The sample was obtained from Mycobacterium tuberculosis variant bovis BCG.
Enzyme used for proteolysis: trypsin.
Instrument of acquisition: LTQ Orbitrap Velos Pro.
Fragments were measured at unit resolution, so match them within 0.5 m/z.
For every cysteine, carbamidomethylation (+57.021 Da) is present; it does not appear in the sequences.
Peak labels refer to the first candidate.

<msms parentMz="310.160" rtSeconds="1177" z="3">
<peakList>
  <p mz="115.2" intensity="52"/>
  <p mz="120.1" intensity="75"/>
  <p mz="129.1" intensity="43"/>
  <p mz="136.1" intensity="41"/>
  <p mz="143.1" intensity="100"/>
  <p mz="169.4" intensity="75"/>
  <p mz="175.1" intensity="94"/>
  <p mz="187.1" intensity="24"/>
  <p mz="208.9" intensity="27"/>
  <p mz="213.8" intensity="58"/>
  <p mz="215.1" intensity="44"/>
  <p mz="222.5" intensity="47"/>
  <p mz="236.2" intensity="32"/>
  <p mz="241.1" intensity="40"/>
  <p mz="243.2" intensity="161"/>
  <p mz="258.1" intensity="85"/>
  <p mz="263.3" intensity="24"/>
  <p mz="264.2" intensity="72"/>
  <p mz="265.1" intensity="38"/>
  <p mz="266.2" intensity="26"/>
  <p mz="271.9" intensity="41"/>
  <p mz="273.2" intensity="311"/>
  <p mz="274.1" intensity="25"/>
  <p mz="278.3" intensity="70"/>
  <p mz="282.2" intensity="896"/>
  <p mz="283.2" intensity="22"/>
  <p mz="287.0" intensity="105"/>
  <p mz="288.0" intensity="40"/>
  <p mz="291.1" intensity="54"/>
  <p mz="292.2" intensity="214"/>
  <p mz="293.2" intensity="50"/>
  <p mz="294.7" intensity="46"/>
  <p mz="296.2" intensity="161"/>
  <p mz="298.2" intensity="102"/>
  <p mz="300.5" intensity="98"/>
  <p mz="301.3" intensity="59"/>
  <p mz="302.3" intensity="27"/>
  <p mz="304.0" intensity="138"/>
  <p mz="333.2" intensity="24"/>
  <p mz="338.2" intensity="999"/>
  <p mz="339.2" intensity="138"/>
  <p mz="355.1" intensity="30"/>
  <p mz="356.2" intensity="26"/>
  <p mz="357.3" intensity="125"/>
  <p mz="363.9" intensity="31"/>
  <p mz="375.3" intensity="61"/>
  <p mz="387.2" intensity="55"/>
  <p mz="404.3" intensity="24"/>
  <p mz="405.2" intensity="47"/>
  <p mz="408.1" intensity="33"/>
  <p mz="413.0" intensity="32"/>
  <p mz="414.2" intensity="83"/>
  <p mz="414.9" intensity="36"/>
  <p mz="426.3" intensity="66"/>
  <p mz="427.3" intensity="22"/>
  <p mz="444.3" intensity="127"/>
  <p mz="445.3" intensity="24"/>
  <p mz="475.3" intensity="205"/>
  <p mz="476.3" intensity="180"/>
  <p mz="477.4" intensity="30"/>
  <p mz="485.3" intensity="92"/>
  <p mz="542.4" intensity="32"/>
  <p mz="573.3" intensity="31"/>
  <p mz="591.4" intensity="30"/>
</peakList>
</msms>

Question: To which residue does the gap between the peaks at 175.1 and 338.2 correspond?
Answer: gap=163.1; residue=tyrosine (Y); residue mass=163.1

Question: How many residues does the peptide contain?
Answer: It contains 7 residues.

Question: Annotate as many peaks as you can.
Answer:
y1 +R	175.1
y2 +Y	338.2
y3 +F	485.3
y3++	243.2
y6++ +REG	414.2
b2 +TR	258.1
b3 +E	387.2
b4 +G	444.3
b5++ +F	296.2
F immonium	120.1
Y immonium	136.1
b4 13C	445.3

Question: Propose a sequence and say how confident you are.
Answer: TREGFYR (99%)